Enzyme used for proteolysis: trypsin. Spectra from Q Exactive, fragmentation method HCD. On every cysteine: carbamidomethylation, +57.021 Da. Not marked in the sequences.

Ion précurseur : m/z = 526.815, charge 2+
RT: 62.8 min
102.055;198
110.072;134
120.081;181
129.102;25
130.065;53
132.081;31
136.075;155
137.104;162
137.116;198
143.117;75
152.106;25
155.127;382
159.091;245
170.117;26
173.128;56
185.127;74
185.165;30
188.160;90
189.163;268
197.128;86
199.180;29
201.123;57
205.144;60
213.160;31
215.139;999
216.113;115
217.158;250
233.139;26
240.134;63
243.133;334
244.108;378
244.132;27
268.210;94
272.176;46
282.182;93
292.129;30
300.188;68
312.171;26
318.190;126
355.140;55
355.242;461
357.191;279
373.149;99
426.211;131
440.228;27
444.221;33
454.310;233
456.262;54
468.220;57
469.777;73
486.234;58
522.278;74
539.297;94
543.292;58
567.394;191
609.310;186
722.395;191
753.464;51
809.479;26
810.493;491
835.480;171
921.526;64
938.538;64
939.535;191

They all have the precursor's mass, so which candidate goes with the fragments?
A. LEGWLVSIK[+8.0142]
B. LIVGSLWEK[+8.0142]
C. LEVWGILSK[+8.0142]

LEGWLVSIK[+8.0142], labeled A. Matching the b and y ions to the spectrum gives 9 for A, 2 for B and 5 for C.

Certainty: 99%
Peaks accounted for:
102.055 → immonium E
137.116 → y1-H2O
155.127 → y1
159.091 → immonium W
173.128 → internal SI-CO
185.165 → internal LV-CO
201.123 → internal SI
213.160 → internal LV
215.139 → a2
216.113 → internal GW-CO
243.133 → b2
244.108 → internal GW
268.210 → y2
282.182 → internal LVS-H2O
300.188 → internal LVS
355.140 → internal EGW-H2O
355.242 → y3
357.191 → internal GWL
373.149 → internal EGW
454.310 → y4
456.262 → internal GWLV
468.220 → b4-H2O
486.234 → b4
567.394 → y5
810.493 → y7
921.526 → y8-H2O
939.535 → y8